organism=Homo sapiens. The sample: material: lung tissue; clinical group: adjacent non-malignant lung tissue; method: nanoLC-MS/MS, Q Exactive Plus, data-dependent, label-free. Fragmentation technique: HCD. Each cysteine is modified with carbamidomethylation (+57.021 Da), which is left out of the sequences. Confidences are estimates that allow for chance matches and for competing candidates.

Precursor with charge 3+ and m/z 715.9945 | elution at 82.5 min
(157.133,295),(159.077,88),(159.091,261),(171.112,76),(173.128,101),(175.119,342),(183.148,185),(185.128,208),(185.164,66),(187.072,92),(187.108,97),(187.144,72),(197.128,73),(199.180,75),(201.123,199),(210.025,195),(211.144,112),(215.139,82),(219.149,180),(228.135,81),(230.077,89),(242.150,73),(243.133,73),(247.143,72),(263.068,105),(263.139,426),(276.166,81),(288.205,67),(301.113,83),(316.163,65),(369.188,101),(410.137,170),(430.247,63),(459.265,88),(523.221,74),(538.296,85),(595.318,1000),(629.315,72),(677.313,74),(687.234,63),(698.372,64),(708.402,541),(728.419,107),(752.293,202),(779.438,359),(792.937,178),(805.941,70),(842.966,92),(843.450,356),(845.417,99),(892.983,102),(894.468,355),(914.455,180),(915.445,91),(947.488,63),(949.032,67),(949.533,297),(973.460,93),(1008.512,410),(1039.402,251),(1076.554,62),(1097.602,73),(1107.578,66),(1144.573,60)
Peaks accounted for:
mz,ion
175.119,y1 +R
276.166,y2 +T
538.296,y4 +YV
595.318,y5 +G
708.402,y6 +L
779.438,y7 +A
894.468,y8 +D
1008.512,y9 +N
1107.578,y10 +V
263.068,b2 +M[+15.9949]D
410.137,b3 +F
523.221,b4 +I
752.293,b6 +ND
1039.402,b9 +ATD
157.133,internal AL-CO
159.077,internal DA-CO
171.112,internal LG
173.128,internal VT-CO
185.128,internal AL
187.072,internal DA
201.123,internal VT
228.135,internal IN
230.077,internal ND
242.150,internal ALG
263.139,internal YV
301.113,internal NDA
Likeliest peptide: M[+15.9949]DFINDATDVNDALGYVTR
Conf.: 99%
Modifications: oxidation on M1
Molecular formula: C91H140N24O34S
Theoretical neutral mass: 2144.9684 Da
Protein's organism: Homo sapiens
Order taken from the database: M1-D2, N5-D6, A7-D9, Y16-V17